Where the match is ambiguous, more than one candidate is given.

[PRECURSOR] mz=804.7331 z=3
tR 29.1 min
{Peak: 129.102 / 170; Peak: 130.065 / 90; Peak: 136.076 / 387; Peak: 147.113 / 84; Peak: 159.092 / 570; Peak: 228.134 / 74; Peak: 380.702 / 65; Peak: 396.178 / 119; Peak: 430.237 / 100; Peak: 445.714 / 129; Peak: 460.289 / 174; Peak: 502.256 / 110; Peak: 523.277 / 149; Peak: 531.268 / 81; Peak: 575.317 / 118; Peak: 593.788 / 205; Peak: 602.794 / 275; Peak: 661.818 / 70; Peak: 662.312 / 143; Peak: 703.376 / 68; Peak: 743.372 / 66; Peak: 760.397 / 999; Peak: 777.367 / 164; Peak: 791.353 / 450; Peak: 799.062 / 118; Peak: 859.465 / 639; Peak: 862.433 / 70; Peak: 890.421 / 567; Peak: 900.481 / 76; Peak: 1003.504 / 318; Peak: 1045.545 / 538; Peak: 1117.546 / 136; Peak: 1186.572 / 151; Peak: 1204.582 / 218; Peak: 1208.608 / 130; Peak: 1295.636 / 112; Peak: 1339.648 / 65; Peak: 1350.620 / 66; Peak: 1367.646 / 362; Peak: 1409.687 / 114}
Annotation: 147.113 is y1, 460.289 is y4, 575.317 is y5, 703.376 is y6, 760.397 is y7, 380.702 is y7^2+, 859.465 is y8, 430.237 is y8^2+, 1045.545 is y9, 523.277 is y9^2+, 1208.608 is y10, 1295.636 is y11, 1409.687 is y12, 531.268 is b4, 662.312 is b5, 791.353 is b6, 396.178 is b6^2+, 890.421 is b7, 445.714 is b7^2+, 1003.504 is b8, 502.256 is b8^2+, 1117.546 is b9, 1204.582 is b10, 602.794 is b10^2+, 1367.646 is b11, 777.367 is b12^2+, 129.102 is y1-18, 743.372 is y7-17, 1186.572 is b10-18, 593.788 is b10-18^2+, 1350.620 is b11-17, 1339.648 is a11, 799.062 is p-17^3+, 228.134 is LN internal, 136.076 is immonium Y, 159.092 is immonium W
Interpretation: RYPNMEVLNSYWVGQDGKQK, 99%
Elemental formula: C107H162N30O32S
Monoisotopic mass: 2411.1692 Da
Error: +3.4 ppm
Explained intensity: 96%
Cleavages seen: 14 of 19
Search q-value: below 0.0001
Protein match: Large ribosomal subunit protein eL15 (rpl15e, P61370)
Location: 107-126
Precursor neutral mass: 2411.177 Da

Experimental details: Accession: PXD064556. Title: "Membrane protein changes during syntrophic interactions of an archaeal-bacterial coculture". The study covers Nitratidesulfovibrio vulgaris str. Hildenborough and Methanococcus maripaludis S2. Sample conditions: treatment: monoculture; material: whole cells; medium: CCMA medium, anaerobic, 37 °C; time: stationary phase. Proteins were subjected to digestion with trypsin. Instrument = Orbitrap Exploris 480; fragmentation = HCD.